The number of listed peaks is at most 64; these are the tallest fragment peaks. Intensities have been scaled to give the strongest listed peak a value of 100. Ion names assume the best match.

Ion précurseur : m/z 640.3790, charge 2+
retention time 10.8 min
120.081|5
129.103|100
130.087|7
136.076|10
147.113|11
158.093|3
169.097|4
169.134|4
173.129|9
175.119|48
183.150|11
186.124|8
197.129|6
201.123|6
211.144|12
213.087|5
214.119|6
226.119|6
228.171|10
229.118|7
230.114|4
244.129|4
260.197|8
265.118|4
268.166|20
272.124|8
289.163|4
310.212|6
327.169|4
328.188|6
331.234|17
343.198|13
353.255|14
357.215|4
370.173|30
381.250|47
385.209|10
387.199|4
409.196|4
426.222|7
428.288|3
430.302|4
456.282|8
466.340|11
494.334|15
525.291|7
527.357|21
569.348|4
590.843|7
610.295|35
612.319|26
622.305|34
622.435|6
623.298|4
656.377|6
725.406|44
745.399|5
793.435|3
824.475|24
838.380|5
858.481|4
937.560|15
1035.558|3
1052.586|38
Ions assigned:
mz,ion
158.093,y1-NH3
175.119,y1
211.144,b2-NH3
228.171,b2
289.163,y2
328.188,internal DLV
343.198,b3
357.215,internal KDL
409.196,y3-NH3
426.222,y3
428.288,a4
456.282,b4
525.291,y4
590.843,y10^2
612.319,y5
725.406,y6
824.475,y7
937.560,y8
1035.558,y9-NH3
1052.586,y9
Candidate peptides:
1. VKDLVLSVHNR - 99%
Modified residues: none | Molecular formula: C56H98N18O16 | Calculated monoisotopic mass: 1278.7408 Da | Matched intensity: 35% | Backbone bonds with an ion: 10 of 10 | Source protein: Spliceosome associated factor 3, U4/U6 recycling protein (SART3, Q15020) | Organism: Homo sapiens | Measured neutral mass: 1278.743 Da | Stretches of unproven order: none

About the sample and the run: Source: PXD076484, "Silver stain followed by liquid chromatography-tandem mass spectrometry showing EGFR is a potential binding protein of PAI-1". The origin of the sample is Homo sapiens. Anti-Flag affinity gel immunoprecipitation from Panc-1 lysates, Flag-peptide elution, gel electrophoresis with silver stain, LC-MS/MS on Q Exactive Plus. Sample details: strain: Panc-1; material: pancreatic ductal adenocarcinoma cells; treatment: pull-down with bait Flag-PAI-1; extract: anti-Flag immunoprecipitate. Digestion was done with trypsin. Spectra were acquired by HCD fragmentation; the instrument was Q Exactive Plus.